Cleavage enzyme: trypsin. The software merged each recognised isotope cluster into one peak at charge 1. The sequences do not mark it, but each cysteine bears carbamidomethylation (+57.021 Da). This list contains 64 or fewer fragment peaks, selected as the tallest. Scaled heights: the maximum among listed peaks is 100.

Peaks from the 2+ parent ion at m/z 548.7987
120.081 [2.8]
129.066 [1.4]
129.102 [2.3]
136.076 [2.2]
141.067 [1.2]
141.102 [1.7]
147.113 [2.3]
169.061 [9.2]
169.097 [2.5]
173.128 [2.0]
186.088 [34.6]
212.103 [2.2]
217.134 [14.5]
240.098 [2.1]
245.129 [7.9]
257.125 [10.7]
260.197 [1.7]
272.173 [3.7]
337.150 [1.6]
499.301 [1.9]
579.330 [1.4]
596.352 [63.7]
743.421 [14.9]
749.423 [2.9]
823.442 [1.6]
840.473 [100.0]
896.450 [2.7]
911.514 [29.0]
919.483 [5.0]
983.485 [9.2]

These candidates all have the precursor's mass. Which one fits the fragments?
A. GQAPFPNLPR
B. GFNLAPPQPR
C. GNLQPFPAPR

A, which is GQAPFPNLPR. Series b and y, matched ions: 8 for A, 1 for B and 1 for C.

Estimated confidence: near certain, 99%
Peak annotations: immonium F 120.081; internal-AP-28 141.102; b(2)-17 169.061; internal-AP 169.097; b(2) 186.088; internal-PN 212.103; internal-PF-28 217.134; b(3)-17 240.098; internal-PF 245.129; b(3) 257.125; y(2) 272.173; b(4)-17 337.150; y(4) 499.301; y(5)-17 579.330; y(5) 596.352; y(6) 743.421; y(7)-17 823.442; y(7) 840.473; y(8) 911.514